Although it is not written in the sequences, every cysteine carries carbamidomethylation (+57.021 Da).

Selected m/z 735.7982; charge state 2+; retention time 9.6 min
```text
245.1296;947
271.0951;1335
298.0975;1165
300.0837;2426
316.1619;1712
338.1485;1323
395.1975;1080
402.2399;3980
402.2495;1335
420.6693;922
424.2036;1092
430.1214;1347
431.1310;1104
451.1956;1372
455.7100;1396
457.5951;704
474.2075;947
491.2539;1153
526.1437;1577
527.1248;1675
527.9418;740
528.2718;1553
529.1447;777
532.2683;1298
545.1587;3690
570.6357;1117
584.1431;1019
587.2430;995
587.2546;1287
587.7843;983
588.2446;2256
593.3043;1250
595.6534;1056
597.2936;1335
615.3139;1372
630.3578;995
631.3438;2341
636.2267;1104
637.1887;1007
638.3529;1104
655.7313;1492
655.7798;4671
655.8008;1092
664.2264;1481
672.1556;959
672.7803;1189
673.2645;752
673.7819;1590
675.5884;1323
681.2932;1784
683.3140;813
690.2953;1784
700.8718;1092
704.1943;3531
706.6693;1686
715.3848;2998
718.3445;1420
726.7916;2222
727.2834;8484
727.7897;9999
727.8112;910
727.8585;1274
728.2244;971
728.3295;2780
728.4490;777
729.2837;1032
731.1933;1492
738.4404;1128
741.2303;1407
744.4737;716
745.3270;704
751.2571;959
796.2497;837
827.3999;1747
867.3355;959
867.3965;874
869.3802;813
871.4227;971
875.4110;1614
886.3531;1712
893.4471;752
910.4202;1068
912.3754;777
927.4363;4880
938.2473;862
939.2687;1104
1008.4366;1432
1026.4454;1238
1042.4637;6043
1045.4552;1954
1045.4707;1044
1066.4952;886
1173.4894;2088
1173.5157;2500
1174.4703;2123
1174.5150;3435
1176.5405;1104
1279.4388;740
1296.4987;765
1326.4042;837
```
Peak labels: 298.0975 = b2, 402.2495 = y3, 455.7100 = y7-NH3²⁺, 526.1437 = b4-H2O, 587.2546 = y9²⁺, 630.3578 = y5, 655.7798 = y10²⁺, 704.1943 = b5, 726.7916 = p-H2O²⁺, 727.2834 = p-NH3²⁺, 727.7897 = p-NH3²⁺ iso1, 910.4202 = y7-NH3, 927.4363 = y7, 1042.4637 = y8, 1173.5157 = y9, 1174.5150 = y9 iso1, 1296.4987 = b10
Candidate: CHMDCHDLLNR
Chance of being right: 0.99
Mods: only the fixed ones | Formula: C57H91N21O19S3 | Calculated monoisotopic mass: 1469.5962 Da | Precursor error: -9.8 ppm | Share of listed intensity explained: 33% | Bonds covered: 8 of 10 | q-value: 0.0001 | Measured neutral mass: 1469.582 Da

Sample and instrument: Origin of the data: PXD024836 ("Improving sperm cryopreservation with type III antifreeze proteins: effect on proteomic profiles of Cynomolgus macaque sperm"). Conditions of this sample: organism: Macaca fascicularis; material: sperm. Proteins were digested with trypsin. Note that the instrument was timsTOF Pro.